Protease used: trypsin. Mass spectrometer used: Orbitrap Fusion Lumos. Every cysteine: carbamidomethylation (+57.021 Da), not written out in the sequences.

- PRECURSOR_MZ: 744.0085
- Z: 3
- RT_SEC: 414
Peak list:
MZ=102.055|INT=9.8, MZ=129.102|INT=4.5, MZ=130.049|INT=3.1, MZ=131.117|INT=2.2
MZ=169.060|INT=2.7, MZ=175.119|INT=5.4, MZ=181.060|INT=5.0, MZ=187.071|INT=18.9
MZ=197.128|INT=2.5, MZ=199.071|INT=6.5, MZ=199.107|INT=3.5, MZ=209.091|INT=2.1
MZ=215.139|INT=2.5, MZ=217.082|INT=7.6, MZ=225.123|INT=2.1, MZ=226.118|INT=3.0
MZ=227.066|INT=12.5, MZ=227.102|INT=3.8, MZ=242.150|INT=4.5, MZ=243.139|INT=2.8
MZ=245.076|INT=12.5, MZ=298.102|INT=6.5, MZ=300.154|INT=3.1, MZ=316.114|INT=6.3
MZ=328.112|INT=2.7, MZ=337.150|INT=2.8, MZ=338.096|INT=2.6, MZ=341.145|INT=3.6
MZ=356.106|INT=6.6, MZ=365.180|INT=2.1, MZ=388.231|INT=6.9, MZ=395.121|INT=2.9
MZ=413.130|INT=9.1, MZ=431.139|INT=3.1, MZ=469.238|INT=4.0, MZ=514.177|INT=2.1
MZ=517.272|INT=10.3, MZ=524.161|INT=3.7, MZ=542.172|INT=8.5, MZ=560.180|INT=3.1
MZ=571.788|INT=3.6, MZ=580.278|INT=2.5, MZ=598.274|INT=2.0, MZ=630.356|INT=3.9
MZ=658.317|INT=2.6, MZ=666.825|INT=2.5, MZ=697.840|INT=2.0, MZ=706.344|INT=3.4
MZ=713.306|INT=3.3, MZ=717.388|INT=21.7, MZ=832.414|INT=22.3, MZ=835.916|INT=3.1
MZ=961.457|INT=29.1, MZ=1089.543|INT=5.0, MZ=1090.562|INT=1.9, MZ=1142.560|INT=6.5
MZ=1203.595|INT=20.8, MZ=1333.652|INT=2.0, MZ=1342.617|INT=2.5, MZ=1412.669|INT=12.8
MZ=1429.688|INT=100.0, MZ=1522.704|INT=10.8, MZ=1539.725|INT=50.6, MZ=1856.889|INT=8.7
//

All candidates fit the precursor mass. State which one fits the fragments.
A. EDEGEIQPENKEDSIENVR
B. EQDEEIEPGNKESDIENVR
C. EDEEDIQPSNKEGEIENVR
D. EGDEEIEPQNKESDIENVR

Answer: A (EDEGEIQPENKEDSIENVR). Matched b and y ions stand at 16 for A, 8 for B, 6 for C and 12 for D.

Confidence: very strong, 99%
Peak identities:
102.055 → a1
169.060 → int(EG-H2O)
175.119 → y1
187.071 → int(EG)
199.107 → int(PE-CO)
209.091 → int(PE-H2O)
217.082 → a2
226.118 → int(QP)
227.066 → b2-H2O
227.102 → int(PE)
242.150 → int(IQ)
245.076 → b2
298.102 → int(EGE-H2O)
300.154 → int(GEI)
316.114 → int(EGE)
341.145 → int(PEN)
356.106 → b3-H2O
388.231 → y3
413.130 → b4-H2O
431.139 → b4
469.238 → int(PENK)
517.272 → y4
542.172 → b5-H2O
560.180 → b5
630.356 → y5
666.825 → y11^2
706.344 → y12-H2O^2
713.306 → int(PENKED)
717.388 → y6
832.414 → y7
835.916 → y14^2
961.457 → y8
1089.543 → y9
1203.595 → y10
1412.669 → y12-NH3
1429.688 → y12
1539.725 → y13-H2O
1856.889 → y16